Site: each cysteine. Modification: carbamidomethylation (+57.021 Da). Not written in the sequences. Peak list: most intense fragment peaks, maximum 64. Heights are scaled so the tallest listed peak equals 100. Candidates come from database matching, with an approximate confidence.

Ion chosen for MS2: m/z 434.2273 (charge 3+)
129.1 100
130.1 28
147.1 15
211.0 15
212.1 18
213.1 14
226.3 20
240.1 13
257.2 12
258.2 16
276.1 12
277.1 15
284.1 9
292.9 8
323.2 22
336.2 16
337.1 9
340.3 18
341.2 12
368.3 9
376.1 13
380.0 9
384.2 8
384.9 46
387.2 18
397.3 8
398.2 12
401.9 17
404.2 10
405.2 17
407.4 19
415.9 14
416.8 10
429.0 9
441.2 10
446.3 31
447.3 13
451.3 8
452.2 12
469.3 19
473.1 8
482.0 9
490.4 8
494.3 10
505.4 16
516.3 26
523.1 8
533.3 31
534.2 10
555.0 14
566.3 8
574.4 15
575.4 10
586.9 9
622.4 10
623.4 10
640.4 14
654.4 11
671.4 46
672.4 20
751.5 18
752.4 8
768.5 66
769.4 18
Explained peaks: y1-H2O or b3 2+ at 129.1; y7 at 768.5; y7 2+ at 384.9; y6 at 671.4; b5 at 533.3; y4 at 446.3; b5-NH3 at 516.3; y6 isotope at 672.4; y7 isotope at 769.4; b4-NH3 at 387.2; y6 2+ at 336.2; y1 at 147.1; y5 at 574.4; y4 isotope at 447.3; b3 or y2-H2O at 257.2; b4 at 404.2; b5 isotope at 534.2; y11 2+ at 586.9; y9 2+ at 523.1
Best match: KGAM(+15.99)EPPKGNQK (prob. 99%)
Mods: oxidation on M4
Precursor error: -0.3 ppm
Share of listed intensity explained: 47%
Cleavages seen: 8 of 11
Organism: Mus musculus
Neutral mass: 1299.660 Da
Order not shown by the fragments: G2-A3, G9-Q11

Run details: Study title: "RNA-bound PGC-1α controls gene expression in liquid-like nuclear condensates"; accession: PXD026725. The biological material was derived from Mus musculus. Enzyme: trypsin. The fragment scans are low resolution (about ±0.5 m/z).